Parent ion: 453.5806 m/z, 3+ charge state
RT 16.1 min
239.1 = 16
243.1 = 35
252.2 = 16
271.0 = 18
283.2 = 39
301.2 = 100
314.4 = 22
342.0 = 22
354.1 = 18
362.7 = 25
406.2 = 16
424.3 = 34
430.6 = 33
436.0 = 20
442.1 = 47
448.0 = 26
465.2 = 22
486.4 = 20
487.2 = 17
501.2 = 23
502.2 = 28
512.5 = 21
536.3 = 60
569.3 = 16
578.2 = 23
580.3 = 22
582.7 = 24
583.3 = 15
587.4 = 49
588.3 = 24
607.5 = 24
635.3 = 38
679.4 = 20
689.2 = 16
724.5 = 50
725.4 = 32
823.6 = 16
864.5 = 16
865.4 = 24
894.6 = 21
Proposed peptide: GHGGGVAVHTGKPGK
Estimated confidence: 99%
Error: -1.1 ppm
Cleavages seen: 9 of 14
Order not fixed by the main ion series: G1-H2, G4-V6, G11-K12, G14-K15
Matched peaks: 252.2: b3; 283.2: y3-H2O; 301.2: y3; 362.7: y7++; 465.2: b6; 486.4: y5; 536.3: b7; 569.3: b13-H2O++ or y6-H2O; 578.2: b13++; 582.7: y13++; 587.4: y6; 588.3: y6 isotope; 635.3: b8; 724.5: y7; 823.6: y8; 894.6: y9

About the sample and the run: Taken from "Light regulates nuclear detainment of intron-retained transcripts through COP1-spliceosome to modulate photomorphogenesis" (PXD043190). In terms of species, the sample is from Arabidopsis thaliana. The sample: genotype: DCS6 overexpression (YFP tag); treatment: immunoprecipitation bait DCS6 (YFP tag). The protease here was trypsin. MS2 spectra: HCD, acquired on Orbitrap Fusion. Fragment masses are of low resolution, good to about 0.5 m/z.